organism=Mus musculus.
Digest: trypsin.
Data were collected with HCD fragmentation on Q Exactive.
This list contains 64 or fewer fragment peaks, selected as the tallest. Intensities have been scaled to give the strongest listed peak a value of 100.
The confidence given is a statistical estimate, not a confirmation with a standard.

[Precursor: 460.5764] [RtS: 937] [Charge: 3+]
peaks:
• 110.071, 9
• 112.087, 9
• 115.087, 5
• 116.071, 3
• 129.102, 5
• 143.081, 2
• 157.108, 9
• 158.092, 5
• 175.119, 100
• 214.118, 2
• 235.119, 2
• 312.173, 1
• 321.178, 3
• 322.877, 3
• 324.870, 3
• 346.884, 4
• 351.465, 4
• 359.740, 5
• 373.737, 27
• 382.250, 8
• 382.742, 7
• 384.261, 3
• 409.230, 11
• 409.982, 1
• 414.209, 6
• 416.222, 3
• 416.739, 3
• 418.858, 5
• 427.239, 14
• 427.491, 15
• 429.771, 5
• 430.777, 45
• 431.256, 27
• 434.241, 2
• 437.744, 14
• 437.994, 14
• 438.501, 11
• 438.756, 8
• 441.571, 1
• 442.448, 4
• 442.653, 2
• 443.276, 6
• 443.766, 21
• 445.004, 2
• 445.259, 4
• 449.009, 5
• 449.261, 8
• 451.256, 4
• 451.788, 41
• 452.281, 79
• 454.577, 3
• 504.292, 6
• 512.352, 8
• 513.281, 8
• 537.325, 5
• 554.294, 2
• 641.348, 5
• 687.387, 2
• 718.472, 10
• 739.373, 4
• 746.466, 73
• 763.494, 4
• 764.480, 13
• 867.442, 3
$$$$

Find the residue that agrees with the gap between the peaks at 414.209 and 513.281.
Spacing 99.072 -> valine (V), residue mass 99.068.

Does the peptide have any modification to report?
Yes. Modification entry: a diglycine remnant of ubiquitin on K9.

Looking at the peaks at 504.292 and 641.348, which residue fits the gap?
Spacing 137.056 -> histidine (H), residue mass 137.059.

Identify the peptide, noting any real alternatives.
RQEVPEHSK[GG]R (prob. 99%)

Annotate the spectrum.
175.119 y1
110.071 immonium H
157.108 y1-H2O
112.087 immonium R-NH3
513.281 b4
504.292 y3
414.209 b3
641.348 y4
158.092 y1-NH3
739.373 b6
321.178 y4 2+
867.442 y6
454.577 parent-H2O 3+
312.173 y4-H2O 2+

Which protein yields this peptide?
E3 ubiquitin-protein ligase TRIM41 (Trim41, Q5NCC3), residues 459 to 468.

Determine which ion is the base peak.
The annotation at m/z 175.119 is y1, which stands for the last residue (R), charge 1+.